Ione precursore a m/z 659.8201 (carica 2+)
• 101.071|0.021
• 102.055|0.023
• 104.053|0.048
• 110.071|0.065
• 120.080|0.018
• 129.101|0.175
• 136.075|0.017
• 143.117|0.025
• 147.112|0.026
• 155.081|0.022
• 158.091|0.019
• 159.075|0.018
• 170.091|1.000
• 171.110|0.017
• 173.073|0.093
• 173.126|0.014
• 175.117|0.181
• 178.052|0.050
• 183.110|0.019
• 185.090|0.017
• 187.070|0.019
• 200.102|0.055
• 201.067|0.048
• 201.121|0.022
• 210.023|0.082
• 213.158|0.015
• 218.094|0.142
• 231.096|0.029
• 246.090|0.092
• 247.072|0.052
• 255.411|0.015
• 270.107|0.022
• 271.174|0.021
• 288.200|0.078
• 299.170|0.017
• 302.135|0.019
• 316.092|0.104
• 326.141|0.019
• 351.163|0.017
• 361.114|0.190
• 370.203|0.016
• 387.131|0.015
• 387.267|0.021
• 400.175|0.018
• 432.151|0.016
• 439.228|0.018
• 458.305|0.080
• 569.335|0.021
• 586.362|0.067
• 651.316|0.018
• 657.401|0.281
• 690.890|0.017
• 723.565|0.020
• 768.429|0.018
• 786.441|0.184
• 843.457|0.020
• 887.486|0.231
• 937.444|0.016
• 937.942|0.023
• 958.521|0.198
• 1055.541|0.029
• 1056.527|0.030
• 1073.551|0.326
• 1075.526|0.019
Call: (+57.02)-GMDATEAQAVLR - 0.55 or GM(+57.02)DATEAQAVLR - 0.15
Same sequence; the site is what is uncertain.
Explained peaks (first sequence): 101.071 is imm(Q); 102.055 is imm(E); 104.053 is imm(M); 143.117 is int. AV-CO; 158.091 is y1-NH3; 159.075 is int. DA-CO; 171.110 is int. AV; 175.117 is y1; 187.070 is int. DA; 200.102 is int. AQ; 213.158 is int. VL; 218.094 is a2; 231.096 is int. TE; 246.090 is b2; 247.072 is int. MD; 271.174 is y2-NH3; 288.200 is y2; 299.170 is int. QAV; 302.135 is int. ATE; 361.114 is b3; 370.203 is int. AQAV; 387.267 is y3; 432.151 is b4; 458.305 is y4; 569.335 is y5-NH3; 586.362 is y5; 657.401 is y6; 768.429 is y7-H2O; 786.441 is y7; 887.486 is y8; 958.521 is y9; 1055.541 is y10-H2O; 1056.527 is y10-NH3; 1073.551 is y10

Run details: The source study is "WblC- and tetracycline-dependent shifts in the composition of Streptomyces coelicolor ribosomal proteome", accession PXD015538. The sample under study is from Streptomyces coelicolor A3(2). Experimental condition: strain: A3(2); material: 70S ribosome fraction; genotype: wild type; treatment: untreated. The peptides result from digestion with trypsin. Fragment spectra were generated by HCD and measured on Q Exactive.